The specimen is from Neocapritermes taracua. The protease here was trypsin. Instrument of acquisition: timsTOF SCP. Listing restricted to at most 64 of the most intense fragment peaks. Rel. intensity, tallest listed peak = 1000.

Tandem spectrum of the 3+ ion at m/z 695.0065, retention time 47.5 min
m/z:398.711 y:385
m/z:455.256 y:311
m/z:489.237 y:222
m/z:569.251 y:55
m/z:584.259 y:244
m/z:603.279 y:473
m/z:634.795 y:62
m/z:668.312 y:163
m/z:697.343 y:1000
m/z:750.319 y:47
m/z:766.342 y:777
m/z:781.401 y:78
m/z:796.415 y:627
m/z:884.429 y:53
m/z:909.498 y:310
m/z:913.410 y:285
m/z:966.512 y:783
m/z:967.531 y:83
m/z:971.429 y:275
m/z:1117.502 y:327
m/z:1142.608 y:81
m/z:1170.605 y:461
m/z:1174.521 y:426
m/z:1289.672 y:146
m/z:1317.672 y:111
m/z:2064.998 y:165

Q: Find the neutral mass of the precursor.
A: 2081.998 Da, the result of (m/z minus 1.00728) times 3.

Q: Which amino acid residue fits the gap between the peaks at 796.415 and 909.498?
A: The gap comes to 113.083. The residue that fits is leucine or isoleucine (L/I), residue mass 113.084.

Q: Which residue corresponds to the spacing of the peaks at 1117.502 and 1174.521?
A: gap=57.019; residue=glycine (G); residue mass=57.021

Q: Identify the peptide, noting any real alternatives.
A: KPDENIVLGFGFYNYLHG
Confidence: 99%

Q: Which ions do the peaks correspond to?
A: b7++ at 398.711, b8++ at 455.256, y4 at 489.237, int. PDENI at 569.251, b5 at 584.259, y5 at 603.279, b6 at 697.343, y6 at 766.342, b7 at 796.415, b8 at 909.498, y7 at 913.410, b9 at 966.512, y9 at 1117.502, a11 at 1142.608, b11 at 1170.605, y10 at 1174.521, a12 at 1289.672, b12 at 1317.672

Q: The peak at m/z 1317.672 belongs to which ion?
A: The ion b12 accounts for m/z 1317.672: the first 12 residues (KPDENIVLGFGF), charge 1+.